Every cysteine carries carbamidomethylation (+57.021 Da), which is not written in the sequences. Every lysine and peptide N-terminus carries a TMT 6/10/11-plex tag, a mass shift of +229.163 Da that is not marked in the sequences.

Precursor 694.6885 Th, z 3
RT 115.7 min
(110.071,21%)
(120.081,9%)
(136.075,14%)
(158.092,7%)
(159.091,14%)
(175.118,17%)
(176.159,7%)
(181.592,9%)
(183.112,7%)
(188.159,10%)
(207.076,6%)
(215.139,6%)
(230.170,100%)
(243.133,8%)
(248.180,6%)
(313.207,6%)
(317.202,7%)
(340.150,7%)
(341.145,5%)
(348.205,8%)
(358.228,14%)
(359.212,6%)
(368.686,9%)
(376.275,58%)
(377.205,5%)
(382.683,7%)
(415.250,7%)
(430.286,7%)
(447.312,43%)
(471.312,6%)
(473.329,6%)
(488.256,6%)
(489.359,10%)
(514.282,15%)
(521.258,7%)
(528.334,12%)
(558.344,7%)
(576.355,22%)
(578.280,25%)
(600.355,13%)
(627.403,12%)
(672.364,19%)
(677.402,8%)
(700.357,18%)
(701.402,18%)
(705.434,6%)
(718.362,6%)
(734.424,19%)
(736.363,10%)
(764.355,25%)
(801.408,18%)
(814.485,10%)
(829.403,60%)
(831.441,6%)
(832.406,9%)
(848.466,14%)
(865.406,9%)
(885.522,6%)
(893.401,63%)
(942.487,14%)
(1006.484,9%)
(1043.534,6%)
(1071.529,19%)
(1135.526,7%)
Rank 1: M(+15.99)SGGWELEVNGTEAK
Estimated probability: 99%
PTMs: oxidation on M1; Molecular formula: C84[13C]8H146N20[15N]2O30S; Share of listed intensity explained: 64%; Cleavages seen: 13 of 14; Neutral mass: 2081.044 Da; Residues whose order the peaks leave open: S2-G3
Identified fragments:
- imm. W, 159.091
- intact tag, 230.170
- y1, 376.275
- b1, 377.205
- y2-NH3, 430.286
- y2, 447.312
- b4-CH4SO, 514.282
- b3, 521.258
- y3-H2O, 558.344
- y3, 576.355
- b4, 578.280
- y4, 677.402
- b5-CH4SO, 700.357
- y5, 734.424
- a5, 736.363
- b5, 764.355
- y13-NH3^2, 801.408
- b6-CH4SO, 829.403
- y6-NH3, 831.441
- y6, 848.466
- a6, 865.406
- b6, 893.401
- b7-CH4SO, 942.487
- b7, 1006.484
- b8-CH4SO, 1071.529
- b8, 1135.526

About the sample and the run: Origin (species): Sus scrofa domesticus. Cleavage enzyme: trypsin. The instrument in this experiment was Orbitrap Fusion Lumos; ions were fragmented by HCD.